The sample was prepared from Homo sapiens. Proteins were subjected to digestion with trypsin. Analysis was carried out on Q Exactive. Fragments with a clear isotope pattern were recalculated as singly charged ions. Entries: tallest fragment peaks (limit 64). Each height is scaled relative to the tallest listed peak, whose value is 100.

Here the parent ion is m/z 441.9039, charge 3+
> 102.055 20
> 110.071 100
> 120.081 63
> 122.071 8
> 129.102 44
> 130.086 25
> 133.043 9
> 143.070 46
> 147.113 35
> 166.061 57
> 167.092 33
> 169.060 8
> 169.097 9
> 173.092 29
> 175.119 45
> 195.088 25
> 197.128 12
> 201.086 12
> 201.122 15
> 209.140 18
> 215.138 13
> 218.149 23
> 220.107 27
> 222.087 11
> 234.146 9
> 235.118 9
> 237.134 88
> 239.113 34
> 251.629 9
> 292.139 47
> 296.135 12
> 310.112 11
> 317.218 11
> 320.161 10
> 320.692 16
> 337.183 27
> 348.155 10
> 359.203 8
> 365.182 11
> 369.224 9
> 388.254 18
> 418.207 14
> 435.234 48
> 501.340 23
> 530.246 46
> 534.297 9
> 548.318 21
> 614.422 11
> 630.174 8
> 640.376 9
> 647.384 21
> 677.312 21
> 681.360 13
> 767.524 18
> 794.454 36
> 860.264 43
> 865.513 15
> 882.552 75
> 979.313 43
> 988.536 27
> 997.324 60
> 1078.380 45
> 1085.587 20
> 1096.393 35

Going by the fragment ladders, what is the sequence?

In neutral form, the 3+ precursor at m/z 441.9039 has a mass of 1322.690 Da.

y series from the C-terminal end, starting value H2O + H+ (19.018):
y1 175.119: +156.101 = R
y3 435.234: +260.115 = tentatively L/I + M(+15.99), or P + Y, order unknown
y4 548.318: +113.084 = L/I
y5 647.384: +99.066 = V
y6 794.454: +147.070 = F
y7 988.536: +194.082 = H(+57.02)
y8 1085.587: +97.051 = P
MH+ minus the last y ion: 238.11 = tentatively H + T, order unknown

b fragments, read from the N-terminus, starting with one proton (1.007):
b2 239.113: +238.106 = tentatively H + T, order unknown
b4 530.246: +291.133 = tentatively Q + Y, order unknown
b5 677.312: +147.066 = F

Sequence with mass gaps: (238.106 Da)PH(cam)FVL(260.115 Da)R. Any L could be I.

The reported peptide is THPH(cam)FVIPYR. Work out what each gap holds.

The gap of 238.106 is TH, calculated 238.107.
The gap of 260.115 is PY, calculated 260.116.
Total: 1322.688 Da calculated, 1322.690 Da from the precursor.

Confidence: high
Matched peaks: 110.071 is imm(H), 120.081 is imm(F), 175.119 is y1, 239.113 is b2, 418.207 is y3-NH3, 435.234 is y3, 530.246 is b4, 548.318 is y4, 647.384 is y5, 677.312 is b5, 794.454 is y6, 988.536 is y7, 1085.587 is y8